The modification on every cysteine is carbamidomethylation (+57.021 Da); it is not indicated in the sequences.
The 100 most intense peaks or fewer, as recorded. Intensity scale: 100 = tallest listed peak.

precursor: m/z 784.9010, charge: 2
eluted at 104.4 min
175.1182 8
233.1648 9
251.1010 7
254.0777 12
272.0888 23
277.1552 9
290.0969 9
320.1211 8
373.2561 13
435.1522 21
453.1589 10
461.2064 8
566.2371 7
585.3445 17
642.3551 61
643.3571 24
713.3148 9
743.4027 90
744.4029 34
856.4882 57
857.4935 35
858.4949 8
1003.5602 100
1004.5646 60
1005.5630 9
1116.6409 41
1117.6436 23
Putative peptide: DSSYLFITGPDVVR
How sure: 0.99
Alternatives: none
Elemental formula: C71H109N17O23 | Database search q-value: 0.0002
Assigned peaks: [(1003.5602, "y9"), (743.4027, "y7"), (642.3551, "y6"), (1004.5646, "y9 iso1"), (856.4882, "y8"), (1116.6409, "y10"), (857.4935, "y8 iso1"), (744.4029, "y7 iso1"), (643.3571, "y6 iso1"), (272.0888, "b3-H2O"), (1117.6436, "y10 iso1"), (435.1522, "b4-H2O"), (585.3445, "y5"), (373.2561, "y3"), (453.1589, "b4"), (290.0969, "b3"), (713.3148, "b6"), (277.1552, "internal YL"), (1005.5630, "y9 iso2"), (858.4949, "y8 iso2"), (175.1182, "y1"), (566.2371, "b5"), (251.1010, "internal SY")]

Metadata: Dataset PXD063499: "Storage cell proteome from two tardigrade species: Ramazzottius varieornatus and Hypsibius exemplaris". Species listed for the study: Ramazzottius varieornatus and Hypsibius exemplaris. Recorded for this sample: material: storage cells; treatment: starved 48 h. Peptides were produced with trypsin as the protease. How were the spectra acquired? On Orbitrap Exploris 480, using HCD.